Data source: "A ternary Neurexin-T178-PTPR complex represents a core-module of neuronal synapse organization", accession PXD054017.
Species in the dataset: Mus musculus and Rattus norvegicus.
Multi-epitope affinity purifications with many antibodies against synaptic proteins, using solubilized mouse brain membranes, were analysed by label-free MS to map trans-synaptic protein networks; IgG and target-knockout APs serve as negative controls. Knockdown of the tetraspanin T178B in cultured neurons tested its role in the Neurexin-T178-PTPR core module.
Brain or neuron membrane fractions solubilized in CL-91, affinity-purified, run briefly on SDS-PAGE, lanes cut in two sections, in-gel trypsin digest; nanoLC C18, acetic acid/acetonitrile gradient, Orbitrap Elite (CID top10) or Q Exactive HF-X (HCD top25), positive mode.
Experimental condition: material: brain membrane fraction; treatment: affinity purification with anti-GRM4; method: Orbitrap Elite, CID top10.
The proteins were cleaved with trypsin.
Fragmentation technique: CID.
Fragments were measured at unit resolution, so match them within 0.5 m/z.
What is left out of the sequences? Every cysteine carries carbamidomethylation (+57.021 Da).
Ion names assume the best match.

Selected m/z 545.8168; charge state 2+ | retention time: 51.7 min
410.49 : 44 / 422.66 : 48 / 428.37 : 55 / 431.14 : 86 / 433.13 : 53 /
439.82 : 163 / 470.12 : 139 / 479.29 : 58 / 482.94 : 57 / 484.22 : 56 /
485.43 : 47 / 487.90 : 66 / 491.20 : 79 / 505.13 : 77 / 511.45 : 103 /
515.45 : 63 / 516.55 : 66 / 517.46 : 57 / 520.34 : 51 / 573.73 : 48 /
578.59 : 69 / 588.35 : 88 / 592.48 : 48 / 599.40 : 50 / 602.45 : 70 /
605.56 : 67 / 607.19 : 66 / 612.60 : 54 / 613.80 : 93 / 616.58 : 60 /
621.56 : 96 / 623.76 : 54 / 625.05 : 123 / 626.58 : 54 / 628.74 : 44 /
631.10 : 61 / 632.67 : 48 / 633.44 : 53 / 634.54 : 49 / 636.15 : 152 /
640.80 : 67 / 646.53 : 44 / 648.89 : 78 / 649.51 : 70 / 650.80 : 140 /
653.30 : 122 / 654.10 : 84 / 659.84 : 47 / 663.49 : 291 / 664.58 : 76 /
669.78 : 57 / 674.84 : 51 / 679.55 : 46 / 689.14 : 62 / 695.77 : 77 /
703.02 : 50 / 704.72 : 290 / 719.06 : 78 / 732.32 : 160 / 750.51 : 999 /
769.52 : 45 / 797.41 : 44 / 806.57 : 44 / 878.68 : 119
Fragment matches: none made
Peptide call: not identified
Measured neutral mass: 1089.619 Da